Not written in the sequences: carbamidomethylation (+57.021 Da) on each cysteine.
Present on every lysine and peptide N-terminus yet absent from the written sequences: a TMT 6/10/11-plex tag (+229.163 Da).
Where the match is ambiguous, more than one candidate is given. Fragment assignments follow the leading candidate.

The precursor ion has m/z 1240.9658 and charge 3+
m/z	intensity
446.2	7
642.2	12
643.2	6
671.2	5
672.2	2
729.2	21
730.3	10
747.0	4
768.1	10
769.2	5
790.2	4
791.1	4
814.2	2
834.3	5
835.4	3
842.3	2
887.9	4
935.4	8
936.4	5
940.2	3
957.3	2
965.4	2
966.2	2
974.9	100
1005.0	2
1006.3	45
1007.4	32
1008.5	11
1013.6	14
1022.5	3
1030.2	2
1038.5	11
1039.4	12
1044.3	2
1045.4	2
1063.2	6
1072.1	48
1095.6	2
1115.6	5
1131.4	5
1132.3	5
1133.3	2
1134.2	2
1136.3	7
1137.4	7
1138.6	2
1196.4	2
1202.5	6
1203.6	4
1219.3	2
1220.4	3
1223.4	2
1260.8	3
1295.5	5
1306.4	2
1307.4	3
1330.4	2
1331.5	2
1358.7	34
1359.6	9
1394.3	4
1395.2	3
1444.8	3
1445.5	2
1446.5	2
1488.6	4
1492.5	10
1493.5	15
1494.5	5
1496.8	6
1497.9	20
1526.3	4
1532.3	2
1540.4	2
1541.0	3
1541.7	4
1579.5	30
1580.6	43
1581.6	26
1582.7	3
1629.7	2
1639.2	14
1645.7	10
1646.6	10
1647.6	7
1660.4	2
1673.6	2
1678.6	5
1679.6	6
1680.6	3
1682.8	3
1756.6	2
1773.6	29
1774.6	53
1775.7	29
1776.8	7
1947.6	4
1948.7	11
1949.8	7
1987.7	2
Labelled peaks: 446.2 y4; 642.2 y6; 729.2 y7; 842.3 y8; 957.3 y9; 1044.3 y10; 1131.4 y11; 1492.5 y14; 1579.5 y15; 790.2 y15^2; 1678.6 y16; 974.9 y19^2; 1038.5 y20^2; 1358.7 y26^2; 671.2 b5; 834.3 b6; 935.4 b7; 1006.3 b8; 1202.5 b10; 1445.5 b12; 1645.7 b14; 1295.5 b23^2; 1773.6 b33^2 or b15; 672.2 b5 isotope; 730.3 y7 isotope; 835.4 b6 isotope; 936.4 b7 isotope; 1007.4 b8 isotope; 1203.6 b10 isotope; 1446.5 b12 isotope; 1646.6 b14 isotope
Rank 1: SSPGLYTAPVQDSLQPTAVSPTYSSDISPVSPSR [0.99]
Modified residues: only the fixed ones | Monoisotopic mass: 3719.8733 Da | Error: +0.6 ppm | Bonds covered: 18 of 33 | Source protein: Synaptopodin (Synpo, Q8CC35) | Neutral mass: 3719.876 Da

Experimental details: The sample was obtained from Mus musculus. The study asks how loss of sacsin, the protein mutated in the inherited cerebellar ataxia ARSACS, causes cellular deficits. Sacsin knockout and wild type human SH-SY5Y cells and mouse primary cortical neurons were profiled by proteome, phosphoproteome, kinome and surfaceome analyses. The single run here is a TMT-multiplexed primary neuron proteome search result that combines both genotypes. Cleaved with trypsin. Fragmentation was carried out by CID. Low-resolution MS/MS; allow 0.5 m/z on fragment masses.